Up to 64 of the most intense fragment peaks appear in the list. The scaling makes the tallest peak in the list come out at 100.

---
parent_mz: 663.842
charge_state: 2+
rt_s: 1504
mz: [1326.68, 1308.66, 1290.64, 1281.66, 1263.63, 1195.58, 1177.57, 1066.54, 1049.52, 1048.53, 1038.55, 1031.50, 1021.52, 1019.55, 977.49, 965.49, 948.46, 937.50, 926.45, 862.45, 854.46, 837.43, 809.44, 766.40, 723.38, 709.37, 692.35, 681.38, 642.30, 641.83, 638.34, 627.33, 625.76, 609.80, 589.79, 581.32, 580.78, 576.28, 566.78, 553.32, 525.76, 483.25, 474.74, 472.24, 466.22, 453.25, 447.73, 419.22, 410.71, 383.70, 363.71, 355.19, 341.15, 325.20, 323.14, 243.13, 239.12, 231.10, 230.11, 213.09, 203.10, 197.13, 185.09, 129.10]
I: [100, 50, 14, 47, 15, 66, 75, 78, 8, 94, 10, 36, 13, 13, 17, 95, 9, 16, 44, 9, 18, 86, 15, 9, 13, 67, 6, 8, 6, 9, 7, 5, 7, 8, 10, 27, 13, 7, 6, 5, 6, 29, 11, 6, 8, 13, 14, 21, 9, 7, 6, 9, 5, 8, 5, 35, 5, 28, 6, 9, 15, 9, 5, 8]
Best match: APRQQQQQTEL
Reliability: 99%
Competing matches: -
Modifications: none
Order taken from the database: A1-R3
Peak identities:
1326.68 p
965.49 b8
1048.53 b9-H2O
837.43 b7
1066.54 b9
1177.57 b10-H2O
709.37 b6
1195.58 b10
243.13 y2-H2O
483.25 b8++
231.10 int. TE
581.32 b5
419.22 b7++
937.50 a8
809.44 a7
203.10 int. TE-CO
453.25 b4
474.74 b8-NH3++
589.79 b10-NH3++
1038.55 a9
410.71 b7-NH3++
766.40 int. PRQQQQ
355.19 b6++
948.46 b8-NH3
213.09 int. TE-H2O
325.20 b3
1049.52 b9-NH3
681.38 a6
638.34 int. PRQQQ
230.11 int. QT
692.35 b6-NH3
472.24 y4-H2O
553.32 a5

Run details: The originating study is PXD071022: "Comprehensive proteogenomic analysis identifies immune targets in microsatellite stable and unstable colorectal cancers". Biological source: Homo sapiens. Experimental condition: material: primary tumor tissue (colon); clinical group: colorectal adenocarcinoma; extract: HLA class I peptides (W6/32 immunoprecipitation). Protease digestion: not performed. The peptides were measured on Orbitrap Ascend.